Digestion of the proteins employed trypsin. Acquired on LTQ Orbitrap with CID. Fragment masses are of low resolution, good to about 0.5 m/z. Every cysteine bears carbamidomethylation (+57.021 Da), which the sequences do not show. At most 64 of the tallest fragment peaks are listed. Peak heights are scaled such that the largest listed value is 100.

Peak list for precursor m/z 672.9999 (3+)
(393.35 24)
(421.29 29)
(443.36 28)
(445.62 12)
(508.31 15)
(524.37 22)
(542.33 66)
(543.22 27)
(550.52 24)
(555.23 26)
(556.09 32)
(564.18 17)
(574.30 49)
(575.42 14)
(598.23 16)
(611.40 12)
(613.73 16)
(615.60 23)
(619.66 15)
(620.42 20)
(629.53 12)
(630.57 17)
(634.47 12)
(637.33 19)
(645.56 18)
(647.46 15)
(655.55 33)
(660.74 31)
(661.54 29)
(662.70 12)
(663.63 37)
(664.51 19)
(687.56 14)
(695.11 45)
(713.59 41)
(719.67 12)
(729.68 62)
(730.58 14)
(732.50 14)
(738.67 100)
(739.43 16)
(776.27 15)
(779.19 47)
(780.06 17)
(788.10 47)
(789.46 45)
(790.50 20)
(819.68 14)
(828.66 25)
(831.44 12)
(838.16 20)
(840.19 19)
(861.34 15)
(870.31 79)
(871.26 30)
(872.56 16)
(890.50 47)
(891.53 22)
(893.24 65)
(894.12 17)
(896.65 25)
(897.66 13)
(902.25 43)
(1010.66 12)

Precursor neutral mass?
2015.978 Da; that is (m/z − 1.00728) times 3.

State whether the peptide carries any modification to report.
No.

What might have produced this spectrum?
TLEVVSPSQSVTGSAGHTPY [99%]

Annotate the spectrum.
443.36 is b4; 524.37 is b5-H2O; 542.33 is b5; 543.22 is b5+i; 574.30 is y5; 575.42 is y5+i; 611.40 is b6-H2O; 695.11 is y14²⁺; 713.59 is b15-H2O²⁺; 732.50 is y7; 738.67 is y15²⁺; 788.10 is y16²⁺; 789.46 is y8; 790.50 is y8+i; 819.68 is b17²⁺; 870.31 is b18²⁺; 890.50 is y9; 891.53 is y9+i; 902.25 is y18²⁺

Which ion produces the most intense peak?
mz=738.67; ion=y15²⁺; description=the last 15 residues (SPSQSVTGSAGHTPY), charge 2+

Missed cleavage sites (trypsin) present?
None.

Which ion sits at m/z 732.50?
For m/z 732.50, the assignment is y7: the last 7 residues (SAGHTPY), charge 1+.